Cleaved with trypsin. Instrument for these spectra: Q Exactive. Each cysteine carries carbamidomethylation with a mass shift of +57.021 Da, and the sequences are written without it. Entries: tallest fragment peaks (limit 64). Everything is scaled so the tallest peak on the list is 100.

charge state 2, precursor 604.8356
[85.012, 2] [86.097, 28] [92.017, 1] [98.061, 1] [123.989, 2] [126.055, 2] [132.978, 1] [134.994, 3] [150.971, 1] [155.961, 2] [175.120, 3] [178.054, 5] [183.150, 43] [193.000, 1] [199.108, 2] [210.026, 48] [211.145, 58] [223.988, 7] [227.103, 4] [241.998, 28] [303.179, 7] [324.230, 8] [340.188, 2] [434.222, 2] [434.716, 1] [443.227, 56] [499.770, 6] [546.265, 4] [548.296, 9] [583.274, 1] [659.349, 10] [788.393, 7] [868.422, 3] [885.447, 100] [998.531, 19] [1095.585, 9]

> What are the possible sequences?
- IPLPELNEQR (0.99)

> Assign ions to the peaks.
885.447: y7
211.145: b2
443.227: y7++
183.150: a2
86.097: Imm-L/I
998.531: y8
659.349: y5
1095.585: y9
548.296: y9++
324.230: b3
303.179: y2
788.393: y6
499.770: y8++
227.103: PE internal
546.265: y4
175.120: y1
868.422: y7-NH3
199.108: PE-CO internal
434.222: y7-H2O++
340.188: LPE internal
434.716: y7-NH3++
583.274: PELNE internal

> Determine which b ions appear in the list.
b2 and b3.

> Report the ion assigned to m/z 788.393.
The signal at m/z 788.393 corresponds to y6, namely the last 6 residues (ELNEQR), charge 1+.

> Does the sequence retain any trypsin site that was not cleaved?
None were missed.

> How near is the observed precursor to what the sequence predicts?
Calculated m/z 604.8353 implies an error of +0.5 ppm.